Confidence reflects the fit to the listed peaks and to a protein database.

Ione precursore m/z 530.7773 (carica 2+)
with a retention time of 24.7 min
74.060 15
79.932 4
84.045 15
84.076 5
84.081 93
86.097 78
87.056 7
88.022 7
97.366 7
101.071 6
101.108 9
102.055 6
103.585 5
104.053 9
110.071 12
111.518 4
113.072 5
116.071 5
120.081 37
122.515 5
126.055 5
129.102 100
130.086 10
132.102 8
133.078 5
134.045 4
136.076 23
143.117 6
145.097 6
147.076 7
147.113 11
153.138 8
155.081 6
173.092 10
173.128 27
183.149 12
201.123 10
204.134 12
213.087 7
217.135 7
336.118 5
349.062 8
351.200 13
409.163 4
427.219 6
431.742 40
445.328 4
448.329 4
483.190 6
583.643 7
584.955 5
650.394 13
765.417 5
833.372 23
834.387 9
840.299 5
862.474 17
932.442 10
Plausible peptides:
* KVGDYFFGK [99%]
Modified residues: none
Chemical formula: C52H73N11O13
Calculated mass: 1059.5389 Da
Matched intensity: 43%
Backbone bonds with an ion: 5 of 8
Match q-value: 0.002
Species: Homo sapiens
Peak identities:
129.102,y1-H2O+
84.081,imm(K-NH3)
120.081,imm(F)
833.372,y7+
136.076,imm(Y)
351.200,y3+
204.134,y2+
147.113,y1+
130.086,y1-NH3+
932.442,y8+
101.108,a1+

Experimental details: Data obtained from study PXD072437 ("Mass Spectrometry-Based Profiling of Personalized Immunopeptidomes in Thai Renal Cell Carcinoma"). Organism(s): Homo sapiens. No protease digestion was performed before the peptides were measured. Analysis was carried out on Q Exactive HF.